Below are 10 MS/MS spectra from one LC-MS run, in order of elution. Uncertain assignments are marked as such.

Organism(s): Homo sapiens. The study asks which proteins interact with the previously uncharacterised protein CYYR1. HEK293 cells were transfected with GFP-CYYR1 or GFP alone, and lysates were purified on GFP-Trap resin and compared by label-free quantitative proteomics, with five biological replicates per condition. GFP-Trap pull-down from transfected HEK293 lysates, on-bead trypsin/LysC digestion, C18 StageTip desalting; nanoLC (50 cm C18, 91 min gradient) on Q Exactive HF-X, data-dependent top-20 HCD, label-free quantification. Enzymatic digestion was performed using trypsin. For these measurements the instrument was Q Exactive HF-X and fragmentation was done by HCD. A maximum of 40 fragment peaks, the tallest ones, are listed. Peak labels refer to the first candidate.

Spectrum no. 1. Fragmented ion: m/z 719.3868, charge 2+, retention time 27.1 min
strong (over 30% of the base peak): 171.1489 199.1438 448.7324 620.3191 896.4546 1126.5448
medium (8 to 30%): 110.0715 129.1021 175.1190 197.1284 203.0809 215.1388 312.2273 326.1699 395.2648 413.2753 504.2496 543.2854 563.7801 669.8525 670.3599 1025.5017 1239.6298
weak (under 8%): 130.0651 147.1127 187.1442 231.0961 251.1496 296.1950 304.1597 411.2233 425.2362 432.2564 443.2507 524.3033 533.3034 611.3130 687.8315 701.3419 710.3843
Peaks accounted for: imm(H) = 110.0715, a2 = 171.1489, y1 = 175.1190, int IT-CO = 187.1442, int IT-H2O = 197.1284, b2 = 199.1438, int IT = 215.1388, int TE = 231.0961, y2 = 304.1597, b3 = 312.2273, b4-H2O = 395.2648, b4 = 413.2753, y3 = 432.2564, int VITE = 443.2507, y7++ = 448.7324, y8-H2O++ = 504.2496, b5-H2O = 524.3033, y4 = 533.3034, y9++ = 563.7801, y10-H2O++ = 611.3130, y10++ = 620.3191, y11++ = 669.8525, y5 = 670.3599, precursor-H2O++ = 710.3843, y7 = 896.4546, y8 = 1025.5017, y9 = 1126.5448, y10 = 1239.6298
Peptide call: VVITEPEHTKER [firm, 99%]
Modified residues: none; From protein: Protein RCC2 (RCC2, Q9P258); Measured neutral mass: 1436.759 Da

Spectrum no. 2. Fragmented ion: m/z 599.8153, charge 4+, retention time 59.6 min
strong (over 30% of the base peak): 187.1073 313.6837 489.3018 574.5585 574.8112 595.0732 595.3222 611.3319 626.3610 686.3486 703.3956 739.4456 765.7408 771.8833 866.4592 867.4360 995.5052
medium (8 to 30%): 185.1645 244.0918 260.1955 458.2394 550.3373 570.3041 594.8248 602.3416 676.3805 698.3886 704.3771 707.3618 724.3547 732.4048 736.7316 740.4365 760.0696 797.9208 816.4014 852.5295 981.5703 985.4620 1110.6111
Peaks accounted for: y4 = 550.3373, b12++ = 724.3547
Peptide call: LSYTGRDDRHFVPMGLYIVR selected as M+1 [tentative, 40%]
Measured neutral mass: 2395.232 Da (M+1 peak)

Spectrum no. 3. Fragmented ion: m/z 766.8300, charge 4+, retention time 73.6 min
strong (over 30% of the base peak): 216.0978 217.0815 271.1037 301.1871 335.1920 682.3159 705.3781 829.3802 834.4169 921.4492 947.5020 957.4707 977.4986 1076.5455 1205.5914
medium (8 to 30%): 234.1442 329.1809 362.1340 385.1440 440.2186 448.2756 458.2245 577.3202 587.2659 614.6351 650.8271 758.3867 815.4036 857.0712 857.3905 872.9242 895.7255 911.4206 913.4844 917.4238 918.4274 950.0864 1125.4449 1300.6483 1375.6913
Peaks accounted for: b2 = 217.0815, y2 = 271.1037, b3-H2O = 362.1340, y3 = 385.1440, y16+++ = 614.6351, y11++ = 650.8271, y6 = 682.3159, y14++ = 815.4036, y7 = 829.3802, y15++ = 872.9242, y24+++ = 895.7255, y16++ = 921.4492, y25+++ = 950.0864, y8 = 957.4707, b11-H3PO4 = 1125.4449, y11 = 1300.6483
Peptide call: DTYSDRSGSSS[+79.9663]PDSEITELKFPSINHD [speculative, 30%]; DTYSDRSGS[+79.9663]SSPDSEITELKFPSINHD [speculative, 20%]; DTYSDRS[+79.9663]GSSSPDSEITELKFPSINHD [speculative, 20%]; DTYSDRSGSS[+79.9663]SPDSEITELKFPSINHD [speculative, 10%]
Measured neutral mass: 3063.291 Da

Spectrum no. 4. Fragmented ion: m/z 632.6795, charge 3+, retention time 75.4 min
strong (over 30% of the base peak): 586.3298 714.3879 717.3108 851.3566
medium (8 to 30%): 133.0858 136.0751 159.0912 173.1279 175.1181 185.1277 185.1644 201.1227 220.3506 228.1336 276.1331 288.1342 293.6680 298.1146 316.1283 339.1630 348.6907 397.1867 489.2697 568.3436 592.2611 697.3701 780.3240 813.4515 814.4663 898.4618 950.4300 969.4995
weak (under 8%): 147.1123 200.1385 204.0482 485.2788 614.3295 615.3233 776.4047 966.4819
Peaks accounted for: no assignments
Peptide call: unidentified
Measured neutral mass: 1895.017 Da

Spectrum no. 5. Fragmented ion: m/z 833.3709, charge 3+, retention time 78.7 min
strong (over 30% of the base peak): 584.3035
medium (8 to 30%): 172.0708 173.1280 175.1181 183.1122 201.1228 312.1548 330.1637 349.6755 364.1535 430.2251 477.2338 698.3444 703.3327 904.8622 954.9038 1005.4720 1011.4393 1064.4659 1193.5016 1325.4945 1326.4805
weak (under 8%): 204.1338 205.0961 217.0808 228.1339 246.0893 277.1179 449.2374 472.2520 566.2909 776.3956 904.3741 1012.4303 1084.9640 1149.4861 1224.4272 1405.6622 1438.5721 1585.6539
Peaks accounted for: a2 = 173.1280, b2-H2O = 183.1122, b2 = 201.1228, y2 = 204.1338, int SE = 217.0808, int EF = 277.1179, b3-H2O = 312.1548, b3 = 330.1637, y4 = 430.2251, a4 = 449.2374, b4 = 477.2338, y6-H2O = 566.2909, y6 = 584.3035, y17++ = 904.3741, y18++ = 954.9038, y19++ = 1011.4393, y20++ = 1084.9640, y21++ = 1149.4861
Peptide call: LSEFLTT[-18.0106]SCCTHLSFM[+15.9949]DPGPEGK [speculative, 10%]; LSEFLTTSCCT[-18.0106]HLSFM[+15.9949]DPGPEGK [speculative, 10%]; LSEFLTTSCCTHLSFM[+15.9949]D[-18.0106]PGPEGK [speculative, 5%]; LSEFLTTS[-18.0106]CCTHLSFM[+15.9949]DPGPEGK [speculative, 5%]
Measured neutral mass: 2497.091 Da

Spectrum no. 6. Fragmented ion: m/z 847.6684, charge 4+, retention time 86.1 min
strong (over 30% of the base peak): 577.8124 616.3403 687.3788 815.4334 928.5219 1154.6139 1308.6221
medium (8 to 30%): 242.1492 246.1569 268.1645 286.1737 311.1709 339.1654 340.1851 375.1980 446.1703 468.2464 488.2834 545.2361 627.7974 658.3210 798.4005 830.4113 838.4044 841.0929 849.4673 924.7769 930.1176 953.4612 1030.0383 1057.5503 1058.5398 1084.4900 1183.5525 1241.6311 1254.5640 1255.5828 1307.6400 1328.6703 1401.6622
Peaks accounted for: int LQ = 242.1492, y2 = 246.1569, int PEL = 340.1851, y3 = 375.1980, b5 = 446.1703, int PELQ = 468.2464, y4 = 488.2834, b6 = 545.2361, y10++ = 577.8124, y5 = 616.3403, b7 = 658.3210, y6 = 687.3788, y7-NH3 = 798.4005, y7 = 815.4334, y8 = 928.5219, y9 = 1057.5503, y10 = 1154.6139, y11 = 1241.6311, y24-H2O++ = 1307.6400, y12 = 1328.6703
Peptide call: GMEGAVLPVWSAHGEGYVAFSSPELQAQIEAR selected as M+1 [good, 90%]
Modified residues: none; From protein: Phosphoribosylformylglycinamidine synthase (PFAS, O15067); Measured neutral mass: 3386.644 Da (M+1 peak)

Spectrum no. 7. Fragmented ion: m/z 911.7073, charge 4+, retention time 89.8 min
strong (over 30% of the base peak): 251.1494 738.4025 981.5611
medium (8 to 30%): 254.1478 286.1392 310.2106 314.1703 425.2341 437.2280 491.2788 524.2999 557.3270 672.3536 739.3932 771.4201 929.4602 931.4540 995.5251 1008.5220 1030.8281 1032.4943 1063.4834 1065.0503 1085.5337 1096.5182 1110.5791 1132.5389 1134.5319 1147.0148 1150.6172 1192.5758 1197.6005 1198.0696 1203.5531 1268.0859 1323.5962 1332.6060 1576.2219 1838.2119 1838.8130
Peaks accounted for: b2 = 251.1494, int PLV = 310.2106, int VDV = 314.1703, b3 = 437.2280, y9++ = 491.2788, y5 = 557.3270, y6 = 672.3536, y7 = 771.4201, y9 = 981.5611, b19++ = 1147.0148, b20++ = 1203.5531, b22-NH3++ = 1323.5962, b10 = 1332.6060
Peptide call: IHWWENVYGFDM[+15.9949]SCIKD[-18.0106]VAIKEPLVDVVDPK [speculative, 10%]; IHWWENVYGFD[-18.0106]M[+15.9949]SCIKDVAIKEPLVDVVDPK [speculative, 10%]; IHWWENVYGFDM[+15.9949]S[-18.0106]CIKDVAIKEPLVDVVDPK [speculative, 10%]
Measured neutral mass: 3642.800 Da

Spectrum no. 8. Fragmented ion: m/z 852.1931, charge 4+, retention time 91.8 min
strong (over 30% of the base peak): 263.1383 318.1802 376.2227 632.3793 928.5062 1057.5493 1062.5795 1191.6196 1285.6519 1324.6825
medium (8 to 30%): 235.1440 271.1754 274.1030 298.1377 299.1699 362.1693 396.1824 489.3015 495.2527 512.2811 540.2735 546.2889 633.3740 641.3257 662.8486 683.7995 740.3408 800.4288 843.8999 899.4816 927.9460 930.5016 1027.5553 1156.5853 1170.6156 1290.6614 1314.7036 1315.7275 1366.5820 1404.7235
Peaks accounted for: a2 = 235.1440, b2 = 263.1383, int PAE = 298.1377, y5-H2O++ = 318.1802, b3 = 376.2227, b4 = 489.3015, y4 = 540.2735, y12++ = 662.8486, y6 = 800.4288, b18++ = 843.8999, y7 = 899.4816, b20++ = 927.9460, y9 = 1027.5553, y10 = 1156.5853, y12 = 1324.6825
Peptide call: VYLLPDGREEGAGGSAGGPALLPAEGAVFLTTYR selected as M+1 [good, 90%]
Modified residues: none; From protein: Myotubularin-related protein 5 (SBF1, O95248); Measured neutral mass: 3404.743 Da (M+1 peak)

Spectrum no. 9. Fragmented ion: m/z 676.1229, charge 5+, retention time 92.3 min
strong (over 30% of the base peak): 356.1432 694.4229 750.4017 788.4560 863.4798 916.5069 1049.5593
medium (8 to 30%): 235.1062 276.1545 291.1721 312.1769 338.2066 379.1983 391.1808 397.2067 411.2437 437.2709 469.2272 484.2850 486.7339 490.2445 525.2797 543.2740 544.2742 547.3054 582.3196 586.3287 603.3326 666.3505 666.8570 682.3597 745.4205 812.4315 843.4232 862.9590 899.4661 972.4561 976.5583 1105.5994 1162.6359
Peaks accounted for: y2 = 312.1769, y3 = 411.2437, y8++ = 486.7339, y9++ = 543.2740, y7 = 843.4232, y8 = 972.4561
Peptide call: SVLGGDCLLKFSLDVCEAM[+15.9949]EYLEGNNFVHR selected as M+2 [tentative, 60%]
Measured neutral mass: 3375.578 Da (M+2 peak)

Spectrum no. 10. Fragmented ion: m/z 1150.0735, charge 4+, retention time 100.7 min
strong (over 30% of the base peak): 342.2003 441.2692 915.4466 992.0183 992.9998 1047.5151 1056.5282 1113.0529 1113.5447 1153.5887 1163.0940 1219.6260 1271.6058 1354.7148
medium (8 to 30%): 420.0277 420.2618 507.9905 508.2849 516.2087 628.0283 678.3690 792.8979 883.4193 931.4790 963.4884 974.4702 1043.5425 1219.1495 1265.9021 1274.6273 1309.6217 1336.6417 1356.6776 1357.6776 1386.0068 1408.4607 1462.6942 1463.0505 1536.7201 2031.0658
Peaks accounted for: b3 = 342.2003, b4 = 441.2692, b15-H2O++ = 883.4193, y8 = 915.4466, y17++ = 963.4884, y18++ = 992.0183, y9 = 1043.5425, y19-H2O++ = 1047.5151, y19++ = 1056.5282, y20++ = 1113.5447, y21++ = 1163.0940, y22++ = 1219.6260, y33+++ = 1271.6058, y12 = 1354.7148, y24++ = 1357.6776, y36+++ = 1386.0068
Peptide call: LVEVLDDPNEDHLYMVFELVNQ[+0.9840]GPVM[+15.9949]EVPTLKPLSEDQAR selected as M+1 [tentative, 50%]; LVEVLDDPNEDHLYMVFELVN[+0.9840]QGPVM[+15.9949]EVPTLKPLSEDQAR selected as M+1 [speculative, 25%]; LVEVLDDPNEDHLYMVFELVNQGPVM[+15.9949]EVPTLKPLSEDQAR selected as M+2 [speculative, 10%]
From protein: Calcium/calmodulin-dependent protein kinase kinase 2 (CAMKK2, Q96RR4); Measured neutral mass: 4596.265 Da (M+1 peak)